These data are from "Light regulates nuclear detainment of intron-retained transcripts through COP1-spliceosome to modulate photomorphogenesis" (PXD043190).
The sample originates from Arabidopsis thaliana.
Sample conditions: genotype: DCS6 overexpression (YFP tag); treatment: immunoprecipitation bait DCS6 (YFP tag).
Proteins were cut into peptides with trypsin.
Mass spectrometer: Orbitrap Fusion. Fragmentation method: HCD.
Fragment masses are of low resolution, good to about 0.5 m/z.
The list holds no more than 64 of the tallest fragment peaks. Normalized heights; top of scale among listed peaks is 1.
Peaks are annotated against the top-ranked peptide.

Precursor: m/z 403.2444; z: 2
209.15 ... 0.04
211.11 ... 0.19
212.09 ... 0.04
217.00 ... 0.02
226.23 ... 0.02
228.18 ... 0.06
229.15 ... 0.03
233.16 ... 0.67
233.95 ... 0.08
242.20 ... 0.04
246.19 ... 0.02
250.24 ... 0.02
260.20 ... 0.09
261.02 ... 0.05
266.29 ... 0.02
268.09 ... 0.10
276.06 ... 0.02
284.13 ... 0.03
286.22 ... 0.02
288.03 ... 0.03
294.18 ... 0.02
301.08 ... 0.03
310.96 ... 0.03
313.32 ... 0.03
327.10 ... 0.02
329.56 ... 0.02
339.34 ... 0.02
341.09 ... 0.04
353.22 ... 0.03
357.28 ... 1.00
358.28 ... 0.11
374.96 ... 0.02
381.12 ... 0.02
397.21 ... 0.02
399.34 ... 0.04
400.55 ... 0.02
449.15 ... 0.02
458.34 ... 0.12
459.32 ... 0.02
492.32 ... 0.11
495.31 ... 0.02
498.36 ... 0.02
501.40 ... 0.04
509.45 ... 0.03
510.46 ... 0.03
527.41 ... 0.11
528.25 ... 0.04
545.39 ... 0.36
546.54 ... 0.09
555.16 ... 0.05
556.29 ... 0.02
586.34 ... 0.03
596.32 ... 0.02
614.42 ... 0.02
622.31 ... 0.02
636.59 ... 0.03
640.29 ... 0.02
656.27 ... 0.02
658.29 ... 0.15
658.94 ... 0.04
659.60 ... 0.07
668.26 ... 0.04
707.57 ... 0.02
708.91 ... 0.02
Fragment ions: 260.20 = y(2); 357.28 = y(3); 458.34 = y(4); 545.39 = y(5); 658.29 = y(6); 242.20 = y(2)-H2O; 339.34 = y(3)-H2O; 527.41 = y(5)-H2O; 233.16 = a(2); 358.28 = y(3)+i; 459.32 = y(4)+i; 546.54 = y(5)+i
Suggested sequence: FLSTPLK
Estimated confidence: very strong
Also possible: none
Theoretical neutral mass: 804.4745 Da
Precursor mass error: -0.4 ppm
Share of listed intensity explained: 60%
Bonds covered: 5 of 6
Measured neutral mass: 804.474 Da
Stretches of unproven order: L6-K7